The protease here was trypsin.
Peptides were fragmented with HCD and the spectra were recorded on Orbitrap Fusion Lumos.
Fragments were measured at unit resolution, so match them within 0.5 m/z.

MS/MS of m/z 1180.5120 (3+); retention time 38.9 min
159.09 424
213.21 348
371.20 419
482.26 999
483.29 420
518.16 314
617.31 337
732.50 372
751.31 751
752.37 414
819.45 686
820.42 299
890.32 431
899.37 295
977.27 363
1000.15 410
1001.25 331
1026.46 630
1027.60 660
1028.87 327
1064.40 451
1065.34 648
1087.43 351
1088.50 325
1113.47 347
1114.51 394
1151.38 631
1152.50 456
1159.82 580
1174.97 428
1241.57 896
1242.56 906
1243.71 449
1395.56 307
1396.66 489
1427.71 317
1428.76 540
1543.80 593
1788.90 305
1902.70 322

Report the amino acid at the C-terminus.
Lysine, symbol K.

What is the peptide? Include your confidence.
VLLRPGDFQSQWDEDDNEDESSSASDVM[Oxidation]SHK
Estimated probability: 0.99

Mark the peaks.
  159.09 Imm-W
  213.21 b2
  371.20 y3
  482.26 b4
  483.29 b4 M+1
  518.16 y4
  617.31 y5
  751.31 b7
  752.37 b7 M+1
  819.45 y7 or y15 2+
  890.32 y8
  977.27 y9
  1026.46 b9
  1064.40 y10
  1113.47 b10
  1151.38 y11
  1152.50 y11 M+1
  1241.57 b11
  1395.56 y13
  1427.71 b12

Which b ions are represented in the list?
b2, b4, b7, b9, b10, b11 and b12.